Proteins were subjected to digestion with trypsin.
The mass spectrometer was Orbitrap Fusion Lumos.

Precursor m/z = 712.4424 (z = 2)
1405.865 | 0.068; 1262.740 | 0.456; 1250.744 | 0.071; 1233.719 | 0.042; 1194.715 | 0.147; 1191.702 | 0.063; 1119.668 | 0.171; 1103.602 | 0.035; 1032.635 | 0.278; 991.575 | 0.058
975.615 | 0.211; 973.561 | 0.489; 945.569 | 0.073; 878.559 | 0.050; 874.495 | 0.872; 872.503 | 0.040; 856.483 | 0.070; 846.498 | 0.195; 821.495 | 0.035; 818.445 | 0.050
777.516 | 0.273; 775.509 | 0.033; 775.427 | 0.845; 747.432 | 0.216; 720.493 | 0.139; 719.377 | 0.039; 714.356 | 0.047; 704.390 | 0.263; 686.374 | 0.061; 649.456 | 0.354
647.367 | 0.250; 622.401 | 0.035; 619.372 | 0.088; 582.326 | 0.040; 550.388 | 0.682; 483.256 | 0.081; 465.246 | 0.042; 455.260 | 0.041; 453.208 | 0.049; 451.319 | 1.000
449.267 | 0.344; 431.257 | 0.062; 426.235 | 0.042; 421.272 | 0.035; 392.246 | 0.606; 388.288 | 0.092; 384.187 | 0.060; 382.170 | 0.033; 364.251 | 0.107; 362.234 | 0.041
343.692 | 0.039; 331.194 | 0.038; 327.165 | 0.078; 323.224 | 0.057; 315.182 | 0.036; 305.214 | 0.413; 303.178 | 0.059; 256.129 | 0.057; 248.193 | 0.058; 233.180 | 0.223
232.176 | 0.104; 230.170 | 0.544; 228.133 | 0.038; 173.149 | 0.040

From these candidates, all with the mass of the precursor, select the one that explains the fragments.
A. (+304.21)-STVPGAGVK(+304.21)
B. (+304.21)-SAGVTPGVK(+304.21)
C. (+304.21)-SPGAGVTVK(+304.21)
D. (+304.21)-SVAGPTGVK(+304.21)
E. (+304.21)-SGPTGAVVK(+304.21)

The answer is E. Tally of matched b and y ions: 6 for A, 7 for B, 7 for C, 7 for D and 15 for E.

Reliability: 0.99
Peak identities:
ion	m/z
int(GAV)	228.133
int(GPT)	256.129
intact tag	305.214
int(PTGA)	327.165
a1	364.251
b1	392.246
a2	421.272
int(PTGAV)	426.235
b2-H2O	431.257
b2	449.267
y1	451.319
y2	550.388
a4	619.372
b4	647.367
y3	649.456
b5-H2O	686.374
b5	704.390
y4	720.493
a6	747.432
b6	775.427
y5	777.516
a7	846.498
b7-H2O	856.483
b7	874.495
y6	878.559
a8	945.569
b8	973.561
y7	975.615
y8	1032.635